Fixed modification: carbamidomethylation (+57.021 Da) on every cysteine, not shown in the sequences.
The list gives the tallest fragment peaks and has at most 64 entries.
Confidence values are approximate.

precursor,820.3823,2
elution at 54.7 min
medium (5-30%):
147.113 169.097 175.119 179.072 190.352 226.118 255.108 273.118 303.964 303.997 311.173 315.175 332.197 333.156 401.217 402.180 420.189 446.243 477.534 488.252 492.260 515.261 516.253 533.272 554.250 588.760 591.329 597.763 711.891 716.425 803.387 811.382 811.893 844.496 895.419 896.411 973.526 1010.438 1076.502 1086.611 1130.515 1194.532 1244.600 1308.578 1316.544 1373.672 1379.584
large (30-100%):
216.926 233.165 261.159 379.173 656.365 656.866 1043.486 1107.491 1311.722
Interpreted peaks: y1 175.119 | y3 379.173 | y4 492.260 | y5 591.329 | y8 895.419 | y9 1010.438 | y10 1107.491 | y10^2 554.250 | y11 1194.532 | y11^2 597.763 | y12 1308.578 | b2 261.159 | b3 332.197 | b4 446.243 | b5 533.272 | y3-64 315.175 | y11-18^2 588.760 | b5-18 515.261 | a2 233.165 | prec-18^2 811.382 | int(ANS-18) 255.108 | int(ANS) 273.118 | int(FAN) 333.156 | int(FANS) 420.189
Proposed sequence: IFANSPDSGCVLGM[Oxidation]R
Probability: 99%
Alternative assignments: nothing close
Matched intensity: 47% | Cleavages seen: 10 of 14 | Measured neutral mass: 1638.750 Da | Residues whose order the peaks leave open: I1-F2, S8-C10, G13-M14

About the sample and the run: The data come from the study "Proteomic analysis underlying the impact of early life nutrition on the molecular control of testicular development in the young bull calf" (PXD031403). In terms of species, the sample is from Bos taurus. Sample conditions: material: testes parenchyma. The protein sample was treated with trypsin for digestion. Instrument: Q Exactive, HCD.